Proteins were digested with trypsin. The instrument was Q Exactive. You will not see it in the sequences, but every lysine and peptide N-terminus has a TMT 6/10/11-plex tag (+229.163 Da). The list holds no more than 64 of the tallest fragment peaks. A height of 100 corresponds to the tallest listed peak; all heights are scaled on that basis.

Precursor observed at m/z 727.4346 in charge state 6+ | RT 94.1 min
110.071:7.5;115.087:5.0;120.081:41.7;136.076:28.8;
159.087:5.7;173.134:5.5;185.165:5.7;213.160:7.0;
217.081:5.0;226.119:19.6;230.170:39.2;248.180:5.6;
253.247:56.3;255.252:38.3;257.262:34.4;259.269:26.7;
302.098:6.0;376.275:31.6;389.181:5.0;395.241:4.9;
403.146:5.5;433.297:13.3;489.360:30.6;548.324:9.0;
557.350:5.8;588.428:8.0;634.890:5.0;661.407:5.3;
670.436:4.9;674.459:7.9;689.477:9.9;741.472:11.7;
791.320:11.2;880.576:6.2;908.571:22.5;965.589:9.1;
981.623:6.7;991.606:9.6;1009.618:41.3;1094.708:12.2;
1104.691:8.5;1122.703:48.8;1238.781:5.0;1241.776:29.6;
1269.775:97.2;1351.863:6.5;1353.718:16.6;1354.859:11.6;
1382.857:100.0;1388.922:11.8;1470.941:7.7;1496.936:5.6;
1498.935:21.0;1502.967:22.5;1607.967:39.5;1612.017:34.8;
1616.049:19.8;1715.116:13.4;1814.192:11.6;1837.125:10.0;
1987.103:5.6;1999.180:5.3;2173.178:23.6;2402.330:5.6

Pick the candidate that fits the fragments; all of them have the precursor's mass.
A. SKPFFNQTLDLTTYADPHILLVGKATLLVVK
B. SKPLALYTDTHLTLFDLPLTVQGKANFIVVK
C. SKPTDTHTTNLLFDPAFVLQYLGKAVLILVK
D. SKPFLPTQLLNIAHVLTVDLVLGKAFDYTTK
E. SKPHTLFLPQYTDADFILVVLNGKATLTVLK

The answer is E. The number of matched b and y ions is 3 for A, 2 for B, 3 for C, 2 for D and 18 for E.

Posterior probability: 0.99
Fragment ions:
110.071,imm H
120.081,imm F
136.076,imm Y
185.165,internal LV-CO
213.160,internal LV
217.081,internal TD
226.119,internal PQ
230.170,tag ion
302.098,internal DAD
376.275,y1+
389.181,internal PQY
403.146,internal TDAD
489.360,y2+
588.428,y3+
674.459,b2+
689.477,y4+
880.576,a4+
908.571,b4+
981.623,a5+
991.606,b5-H2O+
1009.618,b5+
1094.708,a6+
1104.691,b6-H2O+
1122.703,b6+
1241.776,a7+
1269.775,b7+
1354.859,a8+
1382.857,b8+
1388.922,y9+
1502.967,y10+
1607.967,b10+
1616.049,y11+
1715.116,y12+
1814.192,y13+
1987.103,b13+
2173.178,b15+